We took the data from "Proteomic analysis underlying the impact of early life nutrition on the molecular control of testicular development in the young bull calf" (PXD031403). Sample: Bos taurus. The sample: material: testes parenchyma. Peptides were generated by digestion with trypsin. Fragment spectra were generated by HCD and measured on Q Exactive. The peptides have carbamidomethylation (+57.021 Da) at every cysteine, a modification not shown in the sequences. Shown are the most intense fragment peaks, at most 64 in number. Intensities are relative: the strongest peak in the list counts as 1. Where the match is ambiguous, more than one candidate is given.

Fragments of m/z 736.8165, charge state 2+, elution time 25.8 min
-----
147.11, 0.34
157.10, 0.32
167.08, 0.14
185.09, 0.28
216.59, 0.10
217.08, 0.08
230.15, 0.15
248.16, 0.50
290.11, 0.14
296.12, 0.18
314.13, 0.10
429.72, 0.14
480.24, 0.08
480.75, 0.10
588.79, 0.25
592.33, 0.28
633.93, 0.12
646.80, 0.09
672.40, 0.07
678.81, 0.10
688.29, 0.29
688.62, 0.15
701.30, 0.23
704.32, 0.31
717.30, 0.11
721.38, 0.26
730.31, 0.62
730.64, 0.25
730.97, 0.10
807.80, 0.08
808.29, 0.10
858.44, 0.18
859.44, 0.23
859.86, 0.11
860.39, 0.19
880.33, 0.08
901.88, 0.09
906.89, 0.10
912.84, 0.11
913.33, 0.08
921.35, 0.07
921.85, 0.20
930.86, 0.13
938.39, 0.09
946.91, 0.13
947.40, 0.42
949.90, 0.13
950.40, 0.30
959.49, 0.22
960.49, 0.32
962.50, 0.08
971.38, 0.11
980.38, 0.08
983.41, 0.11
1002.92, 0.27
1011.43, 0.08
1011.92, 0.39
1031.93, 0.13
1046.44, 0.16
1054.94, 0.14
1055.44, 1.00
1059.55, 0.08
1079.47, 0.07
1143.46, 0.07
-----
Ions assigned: 217.08 [b2], 1011.43 [y9-NH3], 1079.47 [y10-CH4SO], 1143.46 [y10]
Proposed peptides: {"ESIDM[+15.9949]GM[+15.9949]NSSKIE": "60%"}